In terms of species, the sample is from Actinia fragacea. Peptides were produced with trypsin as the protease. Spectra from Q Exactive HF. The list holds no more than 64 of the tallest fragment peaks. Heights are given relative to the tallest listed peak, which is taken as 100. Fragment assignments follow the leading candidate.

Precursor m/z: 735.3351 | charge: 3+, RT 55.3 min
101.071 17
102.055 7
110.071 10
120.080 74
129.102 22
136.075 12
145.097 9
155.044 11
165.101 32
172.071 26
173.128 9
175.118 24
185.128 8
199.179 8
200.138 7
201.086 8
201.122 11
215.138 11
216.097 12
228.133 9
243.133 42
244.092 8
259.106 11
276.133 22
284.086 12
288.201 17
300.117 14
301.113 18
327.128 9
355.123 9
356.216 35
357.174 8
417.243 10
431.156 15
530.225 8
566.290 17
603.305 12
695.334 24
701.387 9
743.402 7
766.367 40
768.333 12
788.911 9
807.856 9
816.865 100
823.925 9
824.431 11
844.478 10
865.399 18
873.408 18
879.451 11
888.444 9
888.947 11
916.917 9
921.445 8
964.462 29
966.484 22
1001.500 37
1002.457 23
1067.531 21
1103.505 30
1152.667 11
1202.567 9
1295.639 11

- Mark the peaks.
  175.118 (y1 +R) | 288.201 (y2 +I) | 417.243 (y3 +E) | 603.305 (y5 +AD) | 865.399 (y7 +FD) | 1002.457 (y8 +H) | 1103.505 (y9 +T) | 1202.567 (y10 +V) | 768.333 (y13^2 +SDM) | 816.865 (y14^2 +P) | 873.408 (y15^2 +L) | 916.917 (y16^2 +S) | 172.071 (b2 +GN) | 301.113 (b3 +E) | 807.856 (y14-18^2) | 155.044 (b2-17) | 284.086 (b3-17) | 355.123 (b4-17) | 173.128 (internal SL-28) | 201.086 (internal EA) | 201.122 (internal SL) | 215.138 (internal EI-28) | 216.097 (internal NE-28) | 243.133 (internal EI) | 244.092 (internal NE) | 300.117 (internal PSD) | 431.156 (internal PSDM) | 530.225 (internal PSDMV) | 102.055 (immonium E) | 110.071 (immonium H) | 120.080 (immonium F)

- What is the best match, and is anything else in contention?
  GNEASLPSDMVTHFDADEIR
Confidence: high